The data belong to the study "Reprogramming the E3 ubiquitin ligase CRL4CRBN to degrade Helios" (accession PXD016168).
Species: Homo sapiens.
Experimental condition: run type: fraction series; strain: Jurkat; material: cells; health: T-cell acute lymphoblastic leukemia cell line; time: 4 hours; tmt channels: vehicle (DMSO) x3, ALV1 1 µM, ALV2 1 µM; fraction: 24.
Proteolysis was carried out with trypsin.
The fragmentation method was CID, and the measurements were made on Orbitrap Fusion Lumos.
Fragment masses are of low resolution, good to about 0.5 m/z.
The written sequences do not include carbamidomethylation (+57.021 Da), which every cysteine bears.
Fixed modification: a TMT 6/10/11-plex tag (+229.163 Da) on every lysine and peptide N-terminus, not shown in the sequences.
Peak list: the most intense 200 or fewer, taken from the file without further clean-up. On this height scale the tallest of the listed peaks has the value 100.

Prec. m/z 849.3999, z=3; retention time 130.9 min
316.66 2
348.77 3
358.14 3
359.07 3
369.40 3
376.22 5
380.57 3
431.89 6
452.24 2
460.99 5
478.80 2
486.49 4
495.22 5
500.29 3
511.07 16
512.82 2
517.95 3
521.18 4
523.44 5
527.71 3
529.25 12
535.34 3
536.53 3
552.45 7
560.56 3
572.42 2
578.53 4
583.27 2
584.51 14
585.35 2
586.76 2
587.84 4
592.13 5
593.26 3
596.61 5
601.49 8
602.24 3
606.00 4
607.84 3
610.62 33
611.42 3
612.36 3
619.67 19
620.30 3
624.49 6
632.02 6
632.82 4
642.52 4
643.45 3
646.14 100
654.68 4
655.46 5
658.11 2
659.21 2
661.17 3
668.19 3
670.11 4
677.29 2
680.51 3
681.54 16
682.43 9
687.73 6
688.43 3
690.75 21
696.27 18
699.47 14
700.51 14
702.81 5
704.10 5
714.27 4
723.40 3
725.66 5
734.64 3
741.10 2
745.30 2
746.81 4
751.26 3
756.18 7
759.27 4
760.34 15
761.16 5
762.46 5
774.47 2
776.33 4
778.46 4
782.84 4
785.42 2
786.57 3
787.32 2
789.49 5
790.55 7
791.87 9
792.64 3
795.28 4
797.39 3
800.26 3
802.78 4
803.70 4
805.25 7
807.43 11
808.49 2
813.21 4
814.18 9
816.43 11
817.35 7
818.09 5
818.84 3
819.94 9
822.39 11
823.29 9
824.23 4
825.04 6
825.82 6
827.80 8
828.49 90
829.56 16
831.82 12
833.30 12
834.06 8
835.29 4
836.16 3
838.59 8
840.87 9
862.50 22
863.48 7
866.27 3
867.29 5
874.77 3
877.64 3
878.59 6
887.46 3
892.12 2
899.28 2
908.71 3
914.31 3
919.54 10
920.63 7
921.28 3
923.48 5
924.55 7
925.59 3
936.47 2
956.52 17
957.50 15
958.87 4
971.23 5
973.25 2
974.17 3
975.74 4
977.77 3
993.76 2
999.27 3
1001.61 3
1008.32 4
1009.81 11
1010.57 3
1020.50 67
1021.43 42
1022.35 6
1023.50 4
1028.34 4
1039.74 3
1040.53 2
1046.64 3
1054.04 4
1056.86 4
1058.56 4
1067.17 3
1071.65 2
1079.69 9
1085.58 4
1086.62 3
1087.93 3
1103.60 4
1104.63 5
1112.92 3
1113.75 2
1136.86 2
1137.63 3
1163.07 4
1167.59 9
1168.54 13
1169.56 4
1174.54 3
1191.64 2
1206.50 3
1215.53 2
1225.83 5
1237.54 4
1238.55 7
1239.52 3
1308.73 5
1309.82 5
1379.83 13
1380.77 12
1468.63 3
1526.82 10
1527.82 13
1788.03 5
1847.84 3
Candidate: LADLGYGCGTAAFPYPM(ox)M(ox)HGR
Certainty: 99%
Also possible: nothing close
Elemental formula: C109[13C]4H169N28[15N]O32S3
Mass error: +0.9 ppm
Cleavages seen: 12 of 20
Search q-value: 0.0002
Source protein: UPF0461 protein C5orf24 (C5orf24, Q7Z6I8)
Position in protein: 151-171
Organism: Homo sapiens
Neutral mass: 2545.178 Da
Matched peaks:
b11-H2O²⁺	646.14
y8	1020.50
y8 isotope	1021.43
b6	862.50
b12²⁺	690.75
b10²⁺ or y10²⁺	619.67
y8²⁺	511.07
b12-H2O²⁺ or b5-H2O	681.54
y6	760.34
y9²⁺	584.51
b5	699.47
b12	1379.83
b12 isotope	1380.77
b3	529.25
y18²⁺	1009.81
b13	1526.82
b7	919.54
b8	1079.69
y9	1167.59
y14²⁺	814.18
y10	1238.55
b7 isotope	920.63
b6 isotope	863.48
b11	1308.73
y7	923.48
y6 isotope	761.16
b10	1237.54
b4	642.52
y10 isotope	1239.52
y16	1847.84